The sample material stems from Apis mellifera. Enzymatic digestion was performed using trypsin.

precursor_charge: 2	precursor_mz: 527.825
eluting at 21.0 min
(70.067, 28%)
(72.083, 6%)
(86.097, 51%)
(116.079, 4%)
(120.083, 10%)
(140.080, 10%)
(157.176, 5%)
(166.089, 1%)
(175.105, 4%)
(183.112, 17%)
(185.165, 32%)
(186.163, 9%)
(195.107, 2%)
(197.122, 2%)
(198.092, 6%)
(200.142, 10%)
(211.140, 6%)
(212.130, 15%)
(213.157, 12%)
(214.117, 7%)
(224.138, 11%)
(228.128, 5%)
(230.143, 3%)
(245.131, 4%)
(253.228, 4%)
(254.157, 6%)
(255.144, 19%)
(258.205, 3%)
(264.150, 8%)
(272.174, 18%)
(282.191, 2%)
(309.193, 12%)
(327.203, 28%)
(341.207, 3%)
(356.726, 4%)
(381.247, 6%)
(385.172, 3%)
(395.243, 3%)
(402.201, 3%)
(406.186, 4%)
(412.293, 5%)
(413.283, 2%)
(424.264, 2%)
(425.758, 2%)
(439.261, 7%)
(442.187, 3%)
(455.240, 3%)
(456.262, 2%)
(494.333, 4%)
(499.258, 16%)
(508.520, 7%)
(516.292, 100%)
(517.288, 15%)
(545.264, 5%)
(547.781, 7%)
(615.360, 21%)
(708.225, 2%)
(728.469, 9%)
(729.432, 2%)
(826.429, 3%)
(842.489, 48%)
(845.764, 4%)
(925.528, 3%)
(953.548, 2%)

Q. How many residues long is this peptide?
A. A total of 9 residues.

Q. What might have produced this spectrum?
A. LVNLVPFPR (confident)

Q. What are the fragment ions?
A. 70.07: imm. P | 72.08: imm. V | 86.10: imm. L/I | 120.08: imm. F | 185.17: a2 | 213.16: b2 | 214.12: VN internal | 245.13: PF internal | 254.16: y2-H2O | 255.14: y2-NH3 | 272.17: y2 | 309.19: b3-H2O | 327.20: b3 | 499.26: y4-NH3 | 516.29: y4 | 517.29: y4 isotope | 615.36: y5 | 842.49: y7